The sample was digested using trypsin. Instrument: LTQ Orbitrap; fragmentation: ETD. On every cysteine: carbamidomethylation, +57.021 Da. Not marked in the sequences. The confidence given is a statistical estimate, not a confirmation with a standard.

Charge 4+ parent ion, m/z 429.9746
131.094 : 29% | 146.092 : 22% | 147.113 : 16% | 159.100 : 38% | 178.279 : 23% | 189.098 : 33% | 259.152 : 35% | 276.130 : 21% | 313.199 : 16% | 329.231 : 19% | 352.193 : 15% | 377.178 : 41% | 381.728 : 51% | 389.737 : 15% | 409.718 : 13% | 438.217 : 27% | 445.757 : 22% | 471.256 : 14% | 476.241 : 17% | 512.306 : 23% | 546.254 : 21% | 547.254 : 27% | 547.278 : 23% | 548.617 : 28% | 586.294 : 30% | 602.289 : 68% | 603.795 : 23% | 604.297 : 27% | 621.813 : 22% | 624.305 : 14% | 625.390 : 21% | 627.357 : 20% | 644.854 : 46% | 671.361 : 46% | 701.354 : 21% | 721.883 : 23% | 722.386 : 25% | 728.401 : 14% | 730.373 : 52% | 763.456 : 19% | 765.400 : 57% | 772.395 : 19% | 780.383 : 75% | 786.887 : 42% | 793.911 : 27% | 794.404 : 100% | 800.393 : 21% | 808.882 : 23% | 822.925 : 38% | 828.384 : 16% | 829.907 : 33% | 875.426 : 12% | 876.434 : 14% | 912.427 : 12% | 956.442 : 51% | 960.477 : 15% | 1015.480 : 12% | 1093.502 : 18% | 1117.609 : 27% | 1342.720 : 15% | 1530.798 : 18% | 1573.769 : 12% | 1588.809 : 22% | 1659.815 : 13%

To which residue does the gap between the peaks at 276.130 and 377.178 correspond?
Gap: 101.048 | Match: threonine (T) | Residue mass: 101.048

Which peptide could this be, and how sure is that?
GGGSTQPEPQHLRPQK, almost certain, 99%

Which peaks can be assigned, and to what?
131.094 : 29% [z_1] | 146.092 : 22% [none] | 147.113 : 16% [y_1] | 159.100 : 38% [none] | 178.279 : 23% [none] | 189.098 : 33% [c_3] | 259.152 : 35% [z_2] | 276.130 : 21% [c_4] | 313.199 : 16% [z_5++] | 329.231 : 19% [none] | 352.193 : 15% [none] | 377.178 : 41% [c_5] | 381.728 : 51% [z_6++] | 389.737 : 15% [none] | 409.718 : 13% [none] | 438.217 : 27% [none] | 445.757 : 22% [z_7++] | 471.256 : 14% [none] | 476.241 : 17% [none] | 512.306 : 23% [z_4] | 546.254 : 21% [none] | 547.254 : 27% [c_11++] | 547.278 : 23% [none] | 548.617 : 28% [z_15+++] | 586.294 : 30% [none] | 602.289 : 68% [c_7] | 603.795 : 23% [c_12++] | 604.297 : 27% [c_12++ M+1] | 621.813 : 22% [none] | 624.305 : 14% [none] | 625.390 : 21% [z_5] | 627.357 : 20% [none] | 644.854 : 46% [none] | 671.361 : 46% [z_11++] | 701.354 : 21% [none] | 721.883 : 23% [z_12++] | 722.386 : 25% [z_12++ M+1] | 728.401 : 14% [none] | 730.373 : 52% [c_14++] | 763.456 : 19% [z_6+H] | 765.400 : 57% [z_13++] | 772.395 : 19% [none] | 780.383 : 75% [none] | 786.887 : 42% [none] | 793.911 : 27% [z_14++] | 794.404 : 100% [c_15++] | 800.393 : 21% [none] | 808.882 : 23% [none] | 822.925 : 38% [none] | 828.384 : 16% [c_9] | 829.907 : 33% [none] | 875.426 : 12% [none] | 876.434 : 14% [none] | 912.427 : 12% [none] | 956.442 : 51% [c_10] | 960.477 : 15% [none] | 1015.480 : 12% [none] | 1093.502 : 18% [c_11] | 1117.609 : 27% [z_9+H] | 1342.720 : 15% [z_11+H] | 1530.798 : 18% [z_13+H] | 1573.769 : 12% [none] | 1588.809 : 22% [none] | 1659.815 : 13% [none]